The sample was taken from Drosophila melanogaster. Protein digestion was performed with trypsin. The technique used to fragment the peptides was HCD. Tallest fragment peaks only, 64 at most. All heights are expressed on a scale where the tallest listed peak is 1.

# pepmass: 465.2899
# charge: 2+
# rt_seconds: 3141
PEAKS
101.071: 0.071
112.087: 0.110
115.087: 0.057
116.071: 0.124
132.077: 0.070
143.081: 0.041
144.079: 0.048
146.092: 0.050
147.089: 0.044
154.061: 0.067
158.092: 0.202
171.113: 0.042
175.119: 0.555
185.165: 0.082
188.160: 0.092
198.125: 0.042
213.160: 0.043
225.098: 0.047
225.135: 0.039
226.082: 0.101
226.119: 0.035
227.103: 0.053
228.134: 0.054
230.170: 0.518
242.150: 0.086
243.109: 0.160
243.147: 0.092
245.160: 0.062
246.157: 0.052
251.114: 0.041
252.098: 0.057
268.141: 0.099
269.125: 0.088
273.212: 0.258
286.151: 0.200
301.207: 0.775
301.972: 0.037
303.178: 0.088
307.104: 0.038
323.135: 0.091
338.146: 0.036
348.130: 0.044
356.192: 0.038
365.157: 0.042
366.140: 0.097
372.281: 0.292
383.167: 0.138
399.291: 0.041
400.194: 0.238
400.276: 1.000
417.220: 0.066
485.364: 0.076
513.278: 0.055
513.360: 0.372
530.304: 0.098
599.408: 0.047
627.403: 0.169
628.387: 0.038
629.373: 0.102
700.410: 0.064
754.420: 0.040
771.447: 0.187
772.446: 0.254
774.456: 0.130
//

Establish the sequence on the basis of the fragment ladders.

Neutral precursor mass: 928.565 Da, from m/z 465.2899 at charge 2+.

Stepping through the y ions from the C-terminus, beginning from water plus a proton (19.018):
y1 175.119: +156.101 = R
y2 246.157: +71.038 = A
y3 303.178: +57.021 = G
y4 417.220: +114.042 = N
y5 530.304: +113.084 = L/I
y6 629.373: +99.069 = V
The whole peptide (MH+) lies 300.20 above the last y ion, matching A with the terminal +229.16

b series, read from the N-terminus, beginning at a proton (1.007):
b1 301.207: +300.200 = A with the terminal +229.16
b2 400.276: +99.069 = V
b3 513.360: +113.084 = L/I
b4 627.403: +114.043 = N
From the last b ion to the whole peptide (MH+ - H2O): 284.16 = a gap that may be Q + R (this step gives no order)

With a calculated mass of 928.566 Da, [TMT6plex]-AVLNGAR is the matched peptide. These steps cannot tell L from I.

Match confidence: 99%
Annotated peaks: b_2 400.276, b_1 301.207, y_1 175.119, whole tag 230.170, b_3 513.360, a_2 372.281, a_1 273.212, y_4-NH3 400.194, y_1-NH3 158.092, y_3-NH3 286.151, b_4 627.403, internal-NGA 243.109, imm R-NH3 112.087, y_6 629.373, y_5 530.304, y_3 303.178, internal-VL-CO 185.165, a_3 485.364, y_4 417.220, y_5-NH3 513.278, internal-LN 228.134, y_2 246.157, a_4 599.408, internal-VL 213.160, internal-LNGA 356.192